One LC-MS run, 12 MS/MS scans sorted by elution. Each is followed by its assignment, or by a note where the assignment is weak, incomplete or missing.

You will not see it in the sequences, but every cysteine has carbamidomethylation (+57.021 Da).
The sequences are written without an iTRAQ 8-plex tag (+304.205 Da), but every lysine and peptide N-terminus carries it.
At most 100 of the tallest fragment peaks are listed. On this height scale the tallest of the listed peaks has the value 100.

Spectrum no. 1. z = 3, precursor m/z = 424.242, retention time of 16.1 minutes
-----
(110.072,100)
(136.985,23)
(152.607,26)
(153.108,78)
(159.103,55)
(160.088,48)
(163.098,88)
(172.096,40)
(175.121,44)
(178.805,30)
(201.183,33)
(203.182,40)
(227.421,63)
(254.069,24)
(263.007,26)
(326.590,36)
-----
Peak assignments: none made
Putative peptide: unidentified
Observed mass: 1269.704 Da

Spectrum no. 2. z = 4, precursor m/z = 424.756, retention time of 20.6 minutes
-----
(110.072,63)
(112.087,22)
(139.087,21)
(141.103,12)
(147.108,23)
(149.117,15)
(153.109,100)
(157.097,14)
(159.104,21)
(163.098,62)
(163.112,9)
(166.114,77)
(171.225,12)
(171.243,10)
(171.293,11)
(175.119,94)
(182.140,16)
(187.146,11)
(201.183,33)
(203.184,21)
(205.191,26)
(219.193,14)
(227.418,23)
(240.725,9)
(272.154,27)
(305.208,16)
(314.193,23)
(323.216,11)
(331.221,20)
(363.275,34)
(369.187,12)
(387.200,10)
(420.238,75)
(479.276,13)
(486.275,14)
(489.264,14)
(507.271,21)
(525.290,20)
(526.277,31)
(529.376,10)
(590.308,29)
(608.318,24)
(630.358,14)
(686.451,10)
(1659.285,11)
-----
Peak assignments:
  175.119 y1
  331.221 y2
  166.114 y2 2+
  272.154 y4 2+
  420.238 b1
  507.271 b2
  608.318 b3
  314.193 y2-NH3
  525.290 y4-H2O
  526.277 y4-NH3
  489.264 b2-H2O
  590.308 b3-H2O
  479.276 a2
  369.187 internal PDR
  112.087 immonium R-NH3
Putative peptide: DSTLKPDRR [high]
Cleavages seen: 6 of 8
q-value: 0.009
Observed mass: 1694.995 Da
Stretches of unproven order: L4-K5, P6-D7

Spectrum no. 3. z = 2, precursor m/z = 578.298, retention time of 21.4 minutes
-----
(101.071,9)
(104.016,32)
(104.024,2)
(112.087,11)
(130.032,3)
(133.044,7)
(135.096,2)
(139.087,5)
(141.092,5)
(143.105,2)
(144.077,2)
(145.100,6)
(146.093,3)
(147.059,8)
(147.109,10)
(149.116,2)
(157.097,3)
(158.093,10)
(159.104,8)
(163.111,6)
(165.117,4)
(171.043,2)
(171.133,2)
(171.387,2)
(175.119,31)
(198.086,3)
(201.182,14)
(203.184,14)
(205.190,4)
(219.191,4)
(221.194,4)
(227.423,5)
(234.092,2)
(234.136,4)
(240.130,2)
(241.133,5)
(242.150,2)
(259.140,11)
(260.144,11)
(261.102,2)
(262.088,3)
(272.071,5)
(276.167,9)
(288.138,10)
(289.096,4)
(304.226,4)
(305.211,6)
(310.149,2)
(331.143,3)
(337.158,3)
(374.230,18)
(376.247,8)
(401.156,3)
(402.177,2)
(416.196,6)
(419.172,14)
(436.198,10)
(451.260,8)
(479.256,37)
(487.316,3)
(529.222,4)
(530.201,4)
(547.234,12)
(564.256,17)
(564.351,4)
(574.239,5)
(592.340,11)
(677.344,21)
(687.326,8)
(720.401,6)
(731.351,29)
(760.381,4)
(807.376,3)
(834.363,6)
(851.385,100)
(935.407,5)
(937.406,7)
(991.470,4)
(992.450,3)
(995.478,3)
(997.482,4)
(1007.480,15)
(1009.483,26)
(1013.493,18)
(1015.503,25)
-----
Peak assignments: none made
Putative peptide: no reliable match
Observed mass: 1154.581 Da

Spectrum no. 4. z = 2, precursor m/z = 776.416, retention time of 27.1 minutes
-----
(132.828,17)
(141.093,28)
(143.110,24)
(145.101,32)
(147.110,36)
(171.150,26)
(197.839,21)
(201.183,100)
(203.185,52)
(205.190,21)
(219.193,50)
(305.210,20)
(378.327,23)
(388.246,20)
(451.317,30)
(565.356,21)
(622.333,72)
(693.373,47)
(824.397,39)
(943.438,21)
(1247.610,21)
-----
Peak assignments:
  451.317 y1
  565.356 y2
  622.333 b3
  693.373 b4
  824.397 b5
  305.210 intact tag
Putative peptide: TSEAMYNK [high]
Cleavages seen: 5 of 7
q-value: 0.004
Protein: Phosphate regulating endopeptidase X-linked (PHEX, A0A452DU57)
Species: Capra hircus
Observed mass: 1550.817 Da
Stretches of unproven order: T1-E3

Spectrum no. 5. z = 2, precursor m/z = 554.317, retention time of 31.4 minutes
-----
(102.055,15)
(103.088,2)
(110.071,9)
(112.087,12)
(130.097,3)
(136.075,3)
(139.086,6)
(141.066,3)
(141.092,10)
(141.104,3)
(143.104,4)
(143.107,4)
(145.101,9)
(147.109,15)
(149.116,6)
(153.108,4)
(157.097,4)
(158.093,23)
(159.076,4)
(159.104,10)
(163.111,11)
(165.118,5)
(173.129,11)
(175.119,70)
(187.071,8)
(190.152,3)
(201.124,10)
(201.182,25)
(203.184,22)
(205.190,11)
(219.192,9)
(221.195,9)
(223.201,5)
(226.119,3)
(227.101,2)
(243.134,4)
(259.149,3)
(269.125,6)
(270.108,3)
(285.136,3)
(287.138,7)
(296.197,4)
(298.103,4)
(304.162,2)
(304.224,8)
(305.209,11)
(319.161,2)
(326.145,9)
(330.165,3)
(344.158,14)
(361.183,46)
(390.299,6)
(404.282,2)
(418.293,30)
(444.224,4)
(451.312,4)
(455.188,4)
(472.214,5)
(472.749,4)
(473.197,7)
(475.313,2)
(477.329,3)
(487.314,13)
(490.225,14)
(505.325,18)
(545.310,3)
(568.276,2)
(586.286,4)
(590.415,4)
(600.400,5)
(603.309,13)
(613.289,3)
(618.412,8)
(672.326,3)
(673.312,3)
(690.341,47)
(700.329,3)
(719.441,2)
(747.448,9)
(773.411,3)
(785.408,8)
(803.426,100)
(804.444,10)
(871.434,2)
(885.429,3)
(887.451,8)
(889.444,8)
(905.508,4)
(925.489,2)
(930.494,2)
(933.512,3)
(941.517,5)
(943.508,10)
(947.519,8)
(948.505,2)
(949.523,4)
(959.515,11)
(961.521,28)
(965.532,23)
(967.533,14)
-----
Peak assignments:
  175.119 y1
  304.162 y2
  361.183 y3
  490.225 y4
  603.309 y5
  690.341 y6
  418.293 b1
  505.325 b2
  618.412 b3
  747.448 b4
  933.512 b6
  158.093 y1-NH3
  287.138 y2-NH3
  344.158 y3-NH3
  472.214 y4-H2O
  473.197 y4-NH3
  586.286 y5-NH3
  672.326 y6-H2O
  673.312 y6-NH3
  487.314 b2-H2O
  600.400 b3-H2O
  390.299 a1
  477.329 a2
  590.415 a3
  545.310 parent-H2O 2+
  330.165 internal SLE
  102.055 immonium E
  112.087 immonium R-NH3
Putative peptide: LSLEGER [high]
Cleavages seen: 6 of 6
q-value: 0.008
Observed mass: 1106.619 Da
Stretches of unproven order: none

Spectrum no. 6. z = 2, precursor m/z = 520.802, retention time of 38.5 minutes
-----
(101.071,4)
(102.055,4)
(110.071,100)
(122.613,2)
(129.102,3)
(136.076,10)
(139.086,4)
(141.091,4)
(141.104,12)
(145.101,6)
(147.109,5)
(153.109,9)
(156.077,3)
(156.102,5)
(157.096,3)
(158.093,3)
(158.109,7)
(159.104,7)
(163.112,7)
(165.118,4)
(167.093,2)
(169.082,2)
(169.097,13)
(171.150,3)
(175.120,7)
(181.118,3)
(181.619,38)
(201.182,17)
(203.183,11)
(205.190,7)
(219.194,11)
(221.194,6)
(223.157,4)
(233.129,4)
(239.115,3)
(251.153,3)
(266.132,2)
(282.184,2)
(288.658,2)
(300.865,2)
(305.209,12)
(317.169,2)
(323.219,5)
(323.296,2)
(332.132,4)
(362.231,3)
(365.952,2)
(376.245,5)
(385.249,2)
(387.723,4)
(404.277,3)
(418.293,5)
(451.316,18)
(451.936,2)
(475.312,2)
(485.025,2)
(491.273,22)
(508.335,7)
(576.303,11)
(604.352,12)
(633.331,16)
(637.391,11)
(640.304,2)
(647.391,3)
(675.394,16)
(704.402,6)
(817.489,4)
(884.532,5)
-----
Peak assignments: none made
Putative peptide: no reliable match
Observed mass: 1039.589 Da

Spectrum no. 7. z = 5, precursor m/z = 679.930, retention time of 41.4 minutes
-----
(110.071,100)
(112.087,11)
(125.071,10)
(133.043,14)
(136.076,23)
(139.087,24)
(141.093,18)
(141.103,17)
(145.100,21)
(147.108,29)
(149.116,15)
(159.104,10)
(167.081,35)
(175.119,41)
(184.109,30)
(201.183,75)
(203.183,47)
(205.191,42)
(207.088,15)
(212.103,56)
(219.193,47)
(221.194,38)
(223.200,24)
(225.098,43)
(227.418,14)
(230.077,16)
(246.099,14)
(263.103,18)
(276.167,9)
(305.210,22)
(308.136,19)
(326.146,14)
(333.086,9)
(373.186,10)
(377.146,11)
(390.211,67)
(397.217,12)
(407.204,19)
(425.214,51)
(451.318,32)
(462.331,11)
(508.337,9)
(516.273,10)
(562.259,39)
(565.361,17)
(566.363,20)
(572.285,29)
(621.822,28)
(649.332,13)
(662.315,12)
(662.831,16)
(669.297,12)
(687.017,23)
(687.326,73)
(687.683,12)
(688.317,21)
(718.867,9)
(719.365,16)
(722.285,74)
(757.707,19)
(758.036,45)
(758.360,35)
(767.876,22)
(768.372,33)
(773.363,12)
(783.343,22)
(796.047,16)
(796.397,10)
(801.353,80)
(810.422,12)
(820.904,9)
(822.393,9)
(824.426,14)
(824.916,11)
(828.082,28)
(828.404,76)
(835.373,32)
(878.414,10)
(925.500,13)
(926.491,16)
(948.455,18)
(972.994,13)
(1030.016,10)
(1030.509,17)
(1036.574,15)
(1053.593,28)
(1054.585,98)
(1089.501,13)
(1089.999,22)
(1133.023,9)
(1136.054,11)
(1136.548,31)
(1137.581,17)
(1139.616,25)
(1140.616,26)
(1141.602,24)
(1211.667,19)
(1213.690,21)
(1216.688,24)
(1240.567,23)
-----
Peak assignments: none made
Putative peptide: unidentified
Observed mass: 3394.614 Da

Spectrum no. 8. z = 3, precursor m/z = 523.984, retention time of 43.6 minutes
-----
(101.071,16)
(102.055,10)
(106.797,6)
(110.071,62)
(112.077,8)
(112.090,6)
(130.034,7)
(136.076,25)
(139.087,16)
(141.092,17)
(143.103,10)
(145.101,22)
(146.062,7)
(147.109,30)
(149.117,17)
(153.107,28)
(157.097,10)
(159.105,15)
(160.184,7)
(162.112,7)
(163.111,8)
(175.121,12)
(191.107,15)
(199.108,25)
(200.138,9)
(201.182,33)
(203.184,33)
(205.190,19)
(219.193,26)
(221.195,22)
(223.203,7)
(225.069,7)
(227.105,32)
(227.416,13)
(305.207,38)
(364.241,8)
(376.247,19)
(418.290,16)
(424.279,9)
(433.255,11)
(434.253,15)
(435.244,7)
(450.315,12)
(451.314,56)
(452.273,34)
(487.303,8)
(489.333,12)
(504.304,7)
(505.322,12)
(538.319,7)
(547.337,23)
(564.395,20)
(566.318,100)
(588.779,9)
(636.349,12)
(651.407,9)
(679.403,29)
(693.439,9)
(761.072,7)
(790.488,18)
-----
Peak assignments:
  451.314 y1
  564.395 y2
  693.439 y3
  790.488 y4
  452.273 b1
  566.318 b2
  679.403 b3
  424.279 a1
  538.319 a2
  651.407 a3
  102.055 immonium E
  305.207 intact tag
Putative peptide: FNITPEIK [high]
Cleavages seen: 7 of 7
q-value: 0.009
Protein: Carnitine O-acetyltransferase (CRAT, A0A8C2SH70)
Species: Capra hircus
Observed mass: 1568.930 Da
Stretches of unproven order: none

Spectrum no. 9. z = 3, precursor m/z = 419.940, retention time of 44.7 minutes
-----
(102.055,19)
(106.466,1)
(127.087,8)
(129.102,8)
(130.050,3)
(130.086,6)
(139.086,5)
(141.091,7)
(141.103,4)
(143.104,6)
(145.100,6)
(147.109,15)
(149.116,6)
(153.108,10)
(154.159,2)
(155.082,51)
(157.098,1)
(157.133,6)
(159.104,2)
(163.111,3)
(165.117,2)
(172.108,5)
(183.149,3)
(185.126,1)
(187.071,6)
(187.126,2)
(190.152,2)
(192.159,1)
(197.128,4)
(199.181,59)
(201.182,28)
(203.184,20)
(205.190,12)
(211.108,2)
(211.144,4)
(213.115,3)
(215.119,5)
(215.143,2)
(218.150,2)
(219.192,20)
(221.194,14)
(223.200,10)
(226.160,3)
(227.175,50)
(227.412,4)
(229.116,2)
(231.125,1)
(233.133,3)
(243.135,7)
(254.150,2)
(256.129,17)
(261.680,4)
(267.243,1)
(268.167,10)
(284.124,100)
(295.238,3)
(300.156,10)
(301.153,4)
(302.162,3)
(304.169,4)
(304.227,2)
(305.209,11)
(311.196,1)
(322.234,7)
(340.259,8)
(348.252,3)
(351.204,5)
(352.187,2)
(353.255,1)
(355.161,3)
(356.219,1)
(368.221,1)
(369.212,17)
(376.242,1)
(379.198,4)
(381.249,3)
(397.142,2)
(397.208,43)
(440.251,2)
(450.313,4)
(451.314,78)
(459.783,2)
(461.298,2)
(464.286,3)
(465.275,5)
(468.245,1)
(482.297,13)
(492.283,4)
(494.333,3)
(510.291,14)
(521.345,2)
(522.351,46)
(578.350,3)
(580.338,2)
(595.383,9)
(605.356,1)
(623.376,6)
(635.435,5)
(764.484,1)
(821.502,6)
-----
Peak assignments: none made
Putative peptide: no reliable match
Observed mass: 1256.798 Da

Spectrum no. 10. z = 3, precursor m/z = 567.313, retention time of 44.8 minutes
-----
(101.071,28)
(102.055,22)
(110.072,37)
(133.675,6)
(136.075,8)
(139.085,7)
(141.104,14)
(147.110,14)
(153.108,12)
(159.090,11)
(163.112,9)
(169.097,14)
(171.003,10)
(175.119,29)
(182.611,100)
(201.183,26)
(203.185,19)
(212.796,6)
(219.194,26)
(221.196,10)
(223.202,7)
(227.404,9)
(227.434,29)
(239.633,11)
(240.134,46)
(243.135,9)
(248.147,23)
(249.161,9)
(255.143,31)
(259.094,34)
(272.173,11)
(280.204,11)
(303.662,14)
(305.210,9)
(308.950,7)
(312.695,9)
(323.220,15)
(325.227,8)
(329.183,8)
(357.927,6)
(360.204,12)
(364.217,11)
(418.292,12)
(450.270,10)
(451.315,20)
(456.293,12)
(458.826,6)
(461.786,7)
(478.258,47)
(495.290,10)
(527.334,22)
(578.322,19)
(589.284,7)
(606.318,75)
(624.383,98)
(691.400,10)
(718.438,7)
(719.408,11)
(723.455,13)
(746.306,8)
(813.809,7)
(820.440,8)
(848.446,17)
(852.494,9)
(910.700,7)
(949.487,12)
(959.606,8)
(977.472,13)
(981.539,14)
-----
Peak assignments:
  451.315 y1
  852.494 y4
  981.539 y5
  606.318 b2
  719.408 b3
  848.446 b4
  578.322 a2
  691.400 a3
  102.055 immonium E
  159.090 immonium W
  305.210 intact tag
Putative peptide: DWIERNMK [very low]
Observed mass: 1698.917 Da

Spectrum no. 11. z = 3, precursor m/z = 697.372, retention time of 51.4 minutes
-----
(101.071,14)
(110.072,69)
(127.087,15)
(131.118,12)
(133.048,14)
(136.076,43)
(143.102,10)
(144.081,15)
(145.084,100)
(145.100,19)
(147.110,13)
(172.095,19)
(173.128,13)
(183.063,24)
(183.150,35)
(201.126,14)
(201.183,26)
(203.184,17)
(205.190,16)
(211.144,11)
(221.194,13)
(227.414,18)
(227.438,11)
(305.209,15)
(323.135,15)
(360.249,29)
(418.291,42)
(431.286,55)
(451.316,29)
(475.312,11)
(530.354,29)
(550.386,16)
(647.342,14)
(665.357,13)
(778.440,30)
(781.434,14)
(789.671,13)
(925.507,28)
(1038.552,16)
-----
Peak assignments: none made
Putative peptide: no confident match
Observed mass: 2089.094 Da

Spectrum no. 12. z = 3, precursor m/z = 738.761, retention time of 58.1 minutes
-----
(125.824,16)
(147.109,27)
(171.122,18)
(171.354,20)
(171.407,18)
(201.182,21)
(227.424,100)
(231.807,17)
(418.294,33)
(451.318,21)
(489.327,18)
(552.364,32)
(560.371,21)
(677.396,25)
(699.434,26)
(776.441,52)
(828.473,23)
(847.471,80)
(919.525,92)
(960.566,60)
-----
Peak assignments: none made
Putative peptide: no reliable match
Observed mass: 2213.261 Da

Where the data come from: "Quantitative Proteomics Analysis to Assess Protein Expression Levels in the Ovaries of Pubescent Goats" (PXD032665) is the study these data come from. The sample was taken from Capra hircus. The sample: strain: Anhui white goat; material: ovary; itraq mix: prepubertal and pubertal ovaries. The protein sample was treated with trypsin for digestion. What were the spectra measured on? Q Exactive HF.